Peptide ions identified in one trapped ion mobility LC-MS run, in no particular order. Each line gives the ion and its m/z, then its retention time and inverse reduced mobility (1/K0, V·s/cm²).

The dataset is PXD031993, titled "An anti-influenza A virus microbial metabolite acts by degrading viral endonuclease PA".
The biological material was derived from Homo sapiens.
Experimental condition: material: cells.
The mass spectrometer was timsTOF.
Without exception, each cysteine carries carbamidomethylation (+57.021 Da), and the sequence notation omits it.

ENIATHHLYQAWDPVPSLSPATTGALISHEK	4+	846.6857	60.9	1.091
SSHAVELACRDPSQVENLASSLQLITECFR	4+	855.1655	80.9	0.955
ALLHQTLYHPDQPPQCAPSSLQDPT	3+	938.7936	41.8	1.042
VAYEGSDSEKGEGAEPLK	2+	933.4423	15.1	1.137
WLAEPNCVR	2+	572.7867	31.3	0.886
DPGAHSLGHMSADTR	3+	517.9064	10.6	0.827
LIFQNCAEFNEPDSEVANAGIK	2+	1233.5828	59.1	1.292
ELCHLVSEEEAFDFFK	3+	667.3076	72.1	0.925
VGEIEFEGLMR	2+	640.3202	59.8	0.932
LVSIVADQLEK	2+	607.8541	46.1	0.943
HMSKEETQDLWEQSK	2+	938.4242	18.1	1.140
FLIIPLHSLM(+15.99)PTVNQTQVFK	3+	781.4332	76.0	0.942
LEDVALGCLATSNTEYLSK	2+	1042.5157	59.9	1.245
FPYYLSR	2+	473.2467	40.9	0.837
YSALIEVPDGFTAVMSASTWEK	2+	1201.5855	84.9	1.292
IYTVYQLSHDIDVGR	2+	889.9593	55.8	1.159
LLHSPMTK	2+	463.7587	12.7	0.825
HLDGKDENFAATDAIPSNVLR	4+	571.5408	45.9	0.903
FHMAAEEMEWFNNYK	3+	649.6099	60.8	0.870
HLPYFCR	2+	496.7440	26.5	0.852
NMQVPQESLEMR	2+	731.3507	37.9	1.012
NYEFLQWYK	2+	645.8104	65.3	0.943
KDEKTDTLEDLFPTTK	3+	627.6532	46.5	0.856
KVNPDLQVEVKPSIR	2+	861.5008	29.0	1.117
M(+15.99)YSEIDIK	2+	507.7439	25.5	0.847
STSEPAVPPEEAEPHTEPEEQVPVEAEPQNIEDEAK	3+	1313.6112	44.5	1.167
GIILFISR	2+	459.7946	63.6	0.837
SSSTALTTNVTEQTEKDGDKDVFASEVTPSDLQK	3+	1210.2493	46.1	1.286
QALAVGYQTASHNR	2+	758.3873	16.2	1.079
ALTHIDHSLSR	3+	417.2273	11.7	0.778
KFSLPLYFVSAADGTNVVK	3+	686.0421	74.9	0.890
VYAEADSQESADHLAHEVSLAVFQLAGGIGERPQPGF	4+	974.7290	87.5	1.003
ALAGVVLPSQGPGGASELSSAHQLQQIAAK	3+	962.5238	58.6	1.233
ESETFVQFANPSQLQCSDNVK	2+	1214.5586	56.5	1.295
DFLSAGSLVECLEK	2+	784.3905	77.6	1.060
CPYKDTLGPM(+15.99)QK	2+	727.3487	11.4	1.014
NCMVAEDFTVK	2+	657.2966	39.8	0.948
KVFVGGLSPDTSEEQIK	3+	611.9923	36.1	0.869
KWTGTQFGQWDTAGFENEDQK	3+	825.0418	50.8	0.951
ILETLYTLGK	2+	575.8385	54.8	0.919
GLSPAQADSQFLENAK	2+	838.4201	43.6	1.087
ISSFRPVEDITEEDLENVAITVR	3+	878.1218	73.5	1.021
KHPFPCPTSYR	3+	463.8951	14.3	0.812
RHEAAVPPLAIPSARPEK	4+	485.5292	28.3	0.848
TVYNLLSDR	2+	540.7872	41.7	0.903
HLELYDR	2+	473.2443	17.4	0.846
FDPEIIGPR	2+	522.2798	43.0	0.840
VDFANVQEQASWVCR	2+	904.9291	54.1	1.108
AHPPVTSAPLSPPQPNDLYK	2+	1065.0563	42.3	1.213
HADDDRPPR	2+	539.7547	4.3	0.845
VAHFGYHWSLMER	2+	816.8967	42.4	1.099
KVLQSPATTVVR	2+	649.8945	18.7	0.969
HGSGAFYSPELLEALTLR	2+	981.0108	77.7	1.191
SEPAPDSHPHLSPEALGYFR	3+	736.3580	44.5	0.919
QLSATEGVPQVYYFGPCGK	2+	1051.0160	59.5	1.217
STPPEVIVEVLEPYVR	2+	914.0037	86.3	1.115
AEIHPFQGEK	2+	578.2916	14.8	0.905
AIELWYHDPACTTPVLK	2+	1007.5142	57.6	1.210
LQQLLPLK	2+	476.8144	47.6	0.835
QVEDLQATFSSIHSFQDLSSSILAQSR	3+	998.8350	81.9	1.081
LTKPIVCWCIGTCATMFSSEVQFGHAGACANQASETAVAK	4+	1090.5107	70.1	1.017
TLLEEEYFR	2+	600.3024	49.6	0.965
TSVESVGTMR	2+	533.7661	17.2	0.855
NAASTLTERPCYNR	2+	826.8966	16.2	1.098
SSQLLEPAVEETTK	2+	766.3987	35.5	1.037
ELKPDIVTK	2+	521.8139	18.5	0.920
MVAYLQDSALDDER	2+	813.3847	45.3	1.087
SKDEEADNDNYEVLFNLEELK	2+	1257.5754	71.7	1.313